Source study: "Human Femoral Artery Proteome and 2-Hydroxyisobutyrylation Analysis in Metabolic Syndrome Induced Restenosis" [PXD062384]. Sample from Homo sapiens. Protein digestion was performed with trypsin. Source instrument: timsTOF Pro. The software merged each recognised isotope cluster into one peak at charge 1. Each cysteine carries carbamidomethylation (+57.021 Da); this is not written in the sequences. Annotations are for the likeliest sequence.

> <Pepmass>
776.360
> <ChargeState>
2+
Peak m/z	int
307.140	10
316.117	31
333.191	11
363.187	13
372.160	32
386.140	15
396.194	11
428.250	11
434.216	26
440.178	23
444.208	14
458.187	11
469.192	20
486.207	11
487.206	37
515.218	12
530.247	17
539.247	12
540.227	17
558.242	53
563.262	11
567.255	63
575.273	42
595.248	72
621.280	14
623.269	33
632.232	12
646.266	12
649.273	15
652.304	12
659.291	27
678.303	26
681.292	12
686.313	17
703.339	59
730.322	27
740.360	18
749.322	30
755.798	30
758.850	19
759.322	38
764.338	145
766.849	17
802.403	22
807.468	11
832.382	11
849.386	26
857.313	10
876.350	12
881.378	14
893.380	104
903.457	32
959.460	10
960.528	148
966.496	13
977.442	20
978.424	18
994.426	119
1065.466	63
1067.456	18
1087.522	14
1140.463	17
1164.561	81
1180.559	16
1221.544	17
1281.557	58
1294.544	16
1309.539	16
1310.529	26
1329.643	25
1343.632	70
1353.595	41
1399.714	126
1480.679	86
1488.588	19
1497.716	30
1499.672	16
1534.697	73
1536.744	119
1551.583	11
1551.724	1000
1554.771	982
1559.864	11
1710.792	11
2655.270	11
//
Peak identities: -
First choice: none found
Neutral mass: 1550.705 Da